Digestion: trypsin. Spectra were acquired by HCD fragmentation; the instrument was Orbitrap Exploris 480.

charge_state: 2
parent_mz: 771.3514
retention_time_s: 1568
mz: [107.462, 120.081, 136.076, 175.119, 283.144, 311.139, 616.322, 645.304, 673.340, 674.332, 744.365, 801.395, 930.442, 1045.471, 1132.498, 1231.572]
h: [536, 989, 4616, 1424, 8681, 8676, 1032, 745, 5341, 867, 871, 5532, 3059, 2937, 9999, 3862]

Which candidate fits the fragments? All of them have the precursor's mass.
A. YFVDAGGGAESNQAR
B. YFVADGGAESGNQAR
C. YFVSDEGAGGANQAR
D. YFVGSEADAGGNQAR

The peptide is YFVSDEGAGGANQAR (C). b and y ions matched to peaks: 4 for A, 4 for B, 10 for C and 5 for D.

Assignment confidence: 0.99
Fragment annotation: Imm-F (120.081); Imm-Y (136.076); y1 (175.119); a2 (283.144); b2 (311.139); y6 (616.322); y7 (673.340); y8 (744.365); y9 (801.395); y10 (930.442); y11 (1045.471); y12 (1132.498); y13 (1231.572)